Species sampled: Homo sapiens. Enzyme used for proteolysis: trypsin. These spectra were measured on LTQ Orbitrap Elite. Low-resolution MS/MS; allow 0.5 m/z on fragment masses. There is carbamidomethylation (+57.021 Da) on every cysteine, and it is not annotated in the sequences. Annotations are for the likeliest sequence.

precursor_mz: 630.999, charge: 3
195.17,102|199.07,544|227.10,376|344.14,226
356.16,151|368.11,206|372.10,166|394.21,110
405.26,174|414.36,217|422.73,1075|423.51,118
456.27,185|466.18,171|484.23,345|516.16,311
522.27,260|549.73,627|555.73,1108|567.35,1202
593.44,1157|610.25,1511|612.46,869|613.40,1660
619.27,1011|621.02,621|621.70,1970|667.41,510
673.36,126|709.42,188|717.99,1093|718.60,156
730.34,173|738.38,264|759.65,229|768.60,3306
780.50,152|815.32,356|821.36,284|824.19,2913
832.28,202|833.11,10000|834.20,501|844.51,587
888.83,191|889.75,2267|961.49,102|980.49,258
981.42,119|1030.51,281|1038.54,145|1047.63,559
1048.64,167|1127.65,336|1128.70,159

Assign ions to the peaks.
522.27 -> y4+, 844.51 -> y7+, 422.73 -> y7++, 610.25 -> y10++, 667.41 -> y11++, 717.99 -> y12++, 768.60 -> y13++, 833.11 -> y14++, 555.73 -> y14+++, 889.75 -> y15++, 593.44 -> y15+++, 227.10 -> b2+, 1047.63 -> b9+, 621.70 -> b11++, 759.65 -> y13-H2O++, 824.19 -> y14-H2O++, 1030.51 -> b9-NH3+, 612.46 -> b11-H2O++, 1048.64 -> b9+ iso1

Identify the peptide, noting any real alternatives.
LLETTDR[Label:13C(6)]PDGHQNNLR[Label:13C(6)], 99%

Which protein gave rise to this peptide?
Importin subunit beta-1 (KPNB1, Q14974), residues 510 to 525.

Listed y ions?
y4, y7, y10, y11, y12, y13, y14 and y15.

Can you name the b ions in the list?
b2, b9 and b11.